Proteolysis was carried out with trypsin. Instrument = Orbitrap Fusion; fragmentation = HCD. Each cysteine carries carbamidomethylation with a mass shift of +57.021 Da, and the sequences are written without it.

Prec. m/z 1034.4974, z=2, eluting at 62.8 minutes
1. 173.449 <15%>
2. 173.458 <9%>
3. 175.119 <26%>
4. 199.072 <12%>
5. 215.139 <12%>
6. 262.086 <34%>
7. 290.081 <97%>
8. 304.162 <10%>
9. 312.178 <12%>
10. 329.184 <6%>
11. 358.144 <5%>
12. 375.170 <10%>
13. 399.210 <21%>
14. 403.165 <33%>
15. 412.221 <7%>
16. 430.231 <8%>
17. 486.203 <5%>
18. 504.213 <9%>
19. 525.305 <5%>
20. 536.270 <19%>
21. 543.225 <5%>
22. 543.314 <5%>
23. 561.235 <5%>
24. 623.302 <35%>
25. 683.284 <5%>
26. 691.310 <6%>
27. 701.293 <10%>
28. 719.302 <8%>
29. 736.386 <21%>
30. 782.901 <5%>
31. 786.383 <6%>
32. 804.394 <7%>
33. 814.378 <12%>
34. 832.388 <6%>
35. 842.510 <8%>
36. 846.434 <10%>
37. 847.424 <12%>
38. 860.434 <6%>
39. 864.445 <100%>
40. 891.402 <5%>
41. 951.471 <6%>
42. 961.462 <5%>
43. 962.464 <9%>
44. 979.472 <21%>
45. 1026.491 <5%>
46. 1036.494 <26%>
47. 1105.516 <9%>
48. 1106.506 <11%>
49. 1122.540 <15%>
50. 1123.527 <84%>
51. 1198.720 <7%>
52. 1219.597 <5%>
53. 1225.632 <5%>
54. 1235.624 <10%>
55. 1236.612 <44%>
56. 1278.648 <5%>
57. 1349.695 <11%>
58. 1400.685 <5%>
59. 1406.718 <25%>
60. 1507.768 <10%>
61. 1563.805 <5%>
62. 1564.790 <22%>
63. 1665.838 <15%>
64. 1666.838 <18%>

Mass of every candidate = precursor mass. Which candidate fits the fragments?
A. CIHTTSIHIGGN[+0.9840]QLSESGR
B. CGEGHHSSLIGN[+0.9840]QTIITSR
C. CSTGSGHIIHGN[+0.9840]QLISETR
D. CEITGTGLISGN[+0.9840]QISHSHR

D, namely CEITGTGLISGN[+0.9840]QISHSHR.

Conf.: 0.99
Peaks accounted for: 864.45 [y7] | 290.08 [b2] | 1123.53 [y10] | 1236.61 [y11] | 623.30 [y5] | 262.09 [a2] | 403.17 [b3] | 1036.49 [y9] | 175.12 [y1] | 1406.72 [y13] | 1564.79 [y15] | 736.39 [y6] | 979.47 [y8] | 399.21 [y3] | 536.27 [y4] | 1666.84 [y16 isotope] | 1665.84 [y16] | 814.38 [b8-H2O] | 312.18 [y2] | 215.14 [internal IT] | 847.42 [y7-NH3] | 1349.70 [y12] | 1106.51 [y10-NH3] | 846.43 [y7-H2O] | 375.17 [a3] | 1507.77 [y14] | 701.29 [b7-H2O] | 1105.52 [y10-H2O] | 504.21 [b4] | 719.30 [b7] | 804.39 [a8] | 832.39 [b8] | 691.31 [a7] | 329.18 [internal QIS] | 561.24 [b5] | 782.90 [y15++] | 961.46 [y8-H2O] | 486.20 [b4-H2O] | 543.23 [b5-H2O]